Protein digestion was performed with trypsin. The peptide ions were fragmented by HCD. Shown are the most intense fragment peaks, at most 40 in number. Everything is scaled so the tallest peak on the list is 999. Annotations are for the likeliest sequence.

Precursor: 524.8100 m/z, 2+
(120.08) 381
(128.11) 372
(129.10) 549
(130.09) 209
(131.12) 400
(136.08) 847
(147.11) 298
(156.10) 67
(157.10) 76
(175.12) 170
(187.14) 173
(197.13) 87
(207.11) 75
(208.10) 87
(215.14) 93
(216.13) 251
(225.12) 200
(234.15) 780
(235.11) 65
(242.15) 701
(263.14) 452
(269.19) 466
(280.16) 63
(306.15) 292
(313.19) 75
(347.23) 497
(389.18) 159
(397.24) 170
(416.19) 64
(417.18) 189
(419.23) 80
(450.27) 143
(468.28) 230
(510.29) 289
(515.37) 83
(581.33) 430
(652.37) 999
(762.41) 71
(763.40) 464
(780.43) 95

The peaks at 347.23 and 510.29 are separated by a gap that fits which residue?
The observed gap, 163.06, agrees with the residue mass of tyrosine (Y), 163.06.

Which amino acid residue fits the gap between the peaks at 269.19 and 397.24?
Delta = 128.05; match: glutamine (Q) (residue mass 128.06).

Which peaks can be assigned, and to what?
{"y(1) +K": 147.11, "y(2) +S": 234.15, "y(3) +L": 347.23, "y(4) +Y": 510.29, "y(5) +A": 581.33, "y(6) +A": 652.37, "y(7) +Q": 780.43, "b(1) +[+42.0106]-L": 156.10, "b(2) +L": 269.19, "b(3) +Q": 397.24, "b(4) +A": 468.28, "y(1)-H2O": 129.10, "y(1)-NH3": 130.09, "y(2)-H2O": 216.13, "y(7)-H2O": 762.41, "y(7)-NH3": 763.40, "b(4)-H2O": 450.27, "a(1)": 128.11, "int. AY-CO": 207.11, "int. AY": 235.11, "int. LQ": 242.15, "int. AAY": 306.15, "int. LQA": 313.19, "int. AAYL": 419.23, "Y immonium": 136.08}

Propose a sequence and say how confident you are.
[+42.0106]-LLQAAYLSK 90%

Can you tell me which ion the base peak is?
mz=652.37; ion=y(6); description=the last 6 residues (AAYLSK), charge 1+

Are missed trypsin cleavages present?
Zero.